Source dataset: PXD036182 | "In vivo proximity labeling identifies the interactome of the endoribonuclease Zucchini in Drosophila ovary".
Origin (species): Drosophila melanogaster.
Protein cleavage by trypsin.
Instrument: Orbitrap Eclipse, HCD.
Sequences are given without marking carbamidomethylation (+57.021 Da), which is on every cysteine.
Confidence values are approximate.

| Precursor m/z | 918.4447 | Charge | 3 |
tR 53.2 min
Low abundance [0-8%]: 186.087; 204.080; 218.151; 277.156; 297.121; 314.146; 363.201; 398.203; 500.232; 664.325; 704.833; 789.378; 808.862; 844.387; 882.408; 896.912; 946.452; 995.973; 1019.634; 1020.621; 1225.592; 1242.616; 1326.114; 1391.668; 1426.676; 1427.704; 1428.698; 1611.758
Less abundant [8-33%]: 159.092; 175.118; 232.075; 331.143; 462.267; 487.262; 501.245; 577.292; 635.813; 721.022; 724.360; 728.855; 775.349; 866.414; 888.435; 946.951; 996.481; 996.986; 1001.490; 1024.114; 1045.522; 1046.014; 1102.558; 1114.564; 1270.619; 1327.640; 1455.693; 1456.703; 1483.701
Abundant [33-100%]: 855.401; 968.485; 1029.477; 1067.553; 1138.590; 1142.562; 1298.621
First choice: FGGLRDGYYIQGQCAVIMFDVTSR (high, 99%)
Modified residues: only the fixed ones; Formula: C122H185N33O36S2; Monoisotopic mass: 2752.3101 Da; Error: +0.8 ppm; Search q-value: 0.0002; Protein: GTP-binding nuclear protein Ran (Ran, Q9VZ23); Residues: 72-95; Residues whose order the peaks leave open: F1-Y8, T22-S23
Peak labels:
m/z 175.118: y1
m/z 186.087: QG internal
m/z 204.080: CA-CO internal
m/z 232.075: CA internal
m/z 277.156: YI internal
m/z 314.146: QGQ internal
m/z 331.143: CAV internal
m/z 363.201: y3
m/z 462.267: y4
m/z 577.292: y5
m/z 635.813: b11^2
m/z 664.325: b12^2
m/z 704.833: y12-H2O^2
m/z 724.360: y6
m/z 855.401: y7
m/z 866.414: b8
m/z 968.485: y8
m/z 1029.477: b9
m/z 1067.553: y9
m/z 1114.564: a10
m/z 1138.590: y10
m/z 1142.562: b10
m/z 1242.616: a11
m/z 1270.619: b11
m/z 1298.621: y11
m/z 1327.640: b12
m/z 1426.676: y12
m/z 1427.704: a13
m/z 1428.698: a13+i
m/z 1455.693: b13
m/z 1456.703: b13+i
m/z 1483.701: y13
m/z 1611.758: y14